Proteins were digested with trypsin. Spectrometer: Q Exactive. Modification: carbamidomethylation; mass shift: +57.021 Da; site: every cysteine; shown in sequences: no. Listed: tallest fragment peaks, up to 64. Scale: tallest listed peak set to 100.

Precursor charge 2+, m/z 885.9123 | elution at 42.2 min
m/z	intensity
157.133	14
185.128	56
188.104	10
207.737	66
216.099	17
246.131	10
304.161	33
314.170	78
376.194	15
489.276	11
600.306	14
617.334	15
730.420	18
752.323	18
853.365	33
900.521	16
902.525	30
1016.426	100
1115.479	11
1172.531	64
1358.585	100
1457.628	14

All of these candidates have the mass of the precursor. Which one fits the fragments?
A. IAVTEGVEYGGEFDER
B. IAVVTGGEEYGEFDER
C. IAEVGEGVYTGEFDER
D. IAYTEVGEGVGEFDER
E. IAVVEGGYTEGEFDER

C (IAEVGEGVYTGEFDER).

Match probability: 0.99
Assigned peaks:
- y12, 1358.585
- y8, 1016.426
- b3, 314.170
- y10, 1172.531
- b2, 185.128
- y7, 853.365
- y2, 304.161
- y6, 752.323
- a2, 157.133
- y13, 1457.628
- y9, 1115.479